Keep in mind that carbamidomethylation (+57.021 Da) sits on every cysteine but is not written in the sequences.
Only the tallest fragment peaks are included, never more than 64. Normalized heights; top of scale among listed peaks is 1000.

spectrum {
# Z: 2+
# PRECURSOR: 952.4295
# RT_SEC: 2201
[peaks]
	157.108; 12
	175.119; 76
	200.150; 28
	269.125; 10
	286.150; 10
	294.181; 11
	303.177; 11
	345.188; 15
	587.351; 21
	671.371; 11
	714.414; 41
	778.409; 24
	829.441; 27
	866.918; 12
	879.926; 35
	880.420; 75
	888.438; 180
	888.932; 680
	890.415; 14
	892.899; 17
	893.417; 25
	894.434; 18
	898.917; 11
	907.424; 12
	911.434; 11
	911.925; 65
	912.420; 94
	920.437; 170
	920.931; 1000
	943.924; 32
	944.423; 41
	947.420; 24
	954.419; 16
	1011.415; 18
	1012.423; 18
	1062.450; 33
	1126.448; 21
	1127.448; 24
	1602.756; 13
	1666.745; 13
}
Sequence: RESM(ox)ASFADDTM(ox)IIER
Probability correct: 0.90
Modifications: oxidation on M4 and oxidation on M12
Chemical formula: C77H126N22O30S2
Calculated monoisotopic mass: 1902.8452 Da
Intensity explained: 12%
Neutral mass: 1902.844 Da
Order not shown by the fragments: R1-E2, S3-D9, T11-E15
Matched peaks: y1 (175.119), y6 (778.409), b2 (286.150), b9 (1011.415), b10 (1126.448), y1-18 (157.108), y6-64 (714.414), y7-64 (829.441), b2-17 (269.125), b9-64 (947.420), b10-64 (1062.450), a3 (345.188), b9 iso1 (1012.423), b10 iso1 (1127.448)

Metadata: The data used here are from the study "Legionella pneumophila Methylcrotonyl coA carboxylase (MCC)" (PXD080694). The study's record names Legionella pneumophila subsp. pneumophila and Legionella pneumophila subsp. pneumophila str. Philadelphia 1. Digestion: trypsin. Source instrument: Orbitrap Exploris 240.